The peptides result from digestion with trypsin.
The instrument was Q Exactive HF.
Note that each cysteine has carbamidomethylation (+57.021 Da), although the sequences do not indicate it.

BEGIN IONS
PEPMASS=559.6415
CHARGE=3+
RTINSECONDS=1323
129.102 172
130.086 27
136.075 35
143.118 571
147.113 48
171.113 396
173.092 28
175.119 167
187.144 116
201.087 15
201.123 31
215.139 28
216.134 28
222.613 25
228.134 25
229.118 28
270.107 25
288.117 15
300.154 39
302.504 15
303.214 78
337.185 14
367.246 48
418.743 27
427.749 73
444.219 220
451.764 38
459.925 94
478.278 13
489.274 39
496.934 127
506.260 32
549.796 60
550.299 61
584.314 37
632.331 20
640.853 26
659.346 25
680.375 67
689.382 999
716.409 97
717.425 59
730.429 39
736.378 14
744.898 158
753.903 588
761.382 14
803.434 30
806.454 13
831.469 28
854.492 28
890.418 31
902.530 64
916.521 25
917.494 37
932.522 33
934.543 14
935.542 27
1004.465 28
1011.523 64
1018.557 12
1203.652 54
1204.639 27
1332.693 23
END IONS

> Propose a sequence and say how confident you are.
AVEPIRPPASSKPGDR [very high, 99%]

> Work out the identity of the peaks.
689.382 [y_13++]; 753.903 [y_14++]; 143.118 [a_2]; 171.113 [b_2]; 444.219 [y_4]; 175.119 [y_1]; 744.898 [y_14-H2O++]; 459.925 [y_13+++]; 680.375 [y_13-H2O++]; 1011.523 [y_10]; 367.246 [int PIR]; 300.154 [b_3]; 584.314 [y_11++]; 506.260 [y_10++]; 201.123 [int VE-CO]; 803.434 [y_15++]; 229.118 [int VE]; 216.134 [int SK]; 640.853 [y_12++]; 222.613 [y_4++]; 659.346 [y_6]; 270.107 [int PGD]; 1018.557 [b_10]